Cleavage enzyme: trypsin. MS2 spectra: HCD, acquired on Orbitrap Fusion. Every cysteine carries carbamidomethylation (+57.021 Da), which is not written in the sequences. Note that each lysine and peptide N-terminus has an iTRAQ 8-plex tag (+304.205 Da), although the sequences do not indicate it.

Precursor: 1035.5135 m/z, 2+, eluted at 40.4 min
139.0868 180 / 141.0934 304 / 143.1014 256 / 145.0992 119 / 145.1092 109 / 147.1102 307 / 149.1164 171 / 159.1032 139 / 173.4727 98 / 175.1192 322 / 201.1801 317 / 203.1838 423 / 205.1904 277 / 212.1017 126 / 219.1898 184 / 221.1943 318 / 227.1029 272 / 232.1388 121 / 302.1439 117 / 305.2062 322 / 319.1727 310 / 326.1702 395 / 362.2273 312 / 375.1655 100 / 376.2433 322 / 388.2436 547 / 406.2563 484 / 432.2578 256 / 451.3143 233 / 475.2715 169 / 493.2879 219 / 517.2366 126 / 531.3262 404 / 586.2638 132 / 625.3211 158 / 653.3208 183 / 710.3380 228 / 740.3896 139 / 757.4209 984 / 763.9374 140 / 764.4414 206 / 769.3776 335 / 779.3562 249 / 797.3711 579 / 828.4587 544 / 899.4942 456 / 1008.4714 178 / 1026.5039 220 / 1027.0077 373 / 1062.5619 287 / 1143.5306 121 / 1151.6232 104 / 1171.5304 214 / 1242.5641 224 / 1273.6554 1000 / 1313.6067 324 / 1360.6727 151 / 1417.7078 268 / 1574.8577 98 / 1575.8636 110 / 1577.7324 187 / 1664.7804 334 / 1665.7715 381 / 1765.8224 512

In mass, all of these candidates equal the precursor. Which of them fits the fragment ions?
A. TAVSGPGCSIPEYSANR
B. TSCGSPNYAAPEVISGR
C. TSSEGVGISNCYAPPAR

TSCGSPNYAAPEVISGR, labeled B. Matching b and y ions: 4 for A, 23 for B and 5 for C.

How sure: 99%
Labelled peaks:
ion	m/z
y1	175.1192
int(PN)	212.1017
int(PE)	227.1029
y2	232.1388
y3-NH3	302.1439
y3	319.1727
int(PEV)	326.1702
int(PNY)	375.1655
b1	406.2563
y4	432.2578
b2	493.2879
int(PNYAA)	517.2366
y5	531.3262
a3	625.3211
b3	653.3208
b4	710.3380
y7-NH3	740.3896
y7	757.4209
a5	769.3776
b5-H2O	779.3562
b5	797.3711
y8	828.4587
y9	899.4942
b7	1008.4714
parent-H2O++	1026.5039
parent-NH3++	1027.0077
y10	1062.5619
b8	1171.5304
b9	1242.5641
y12	1273.6554
b10	1313.6067
y13	1360.6727
y14	1417.7078
y15	1577.7324
y16	1664.7804
y16 isotope	1665.7715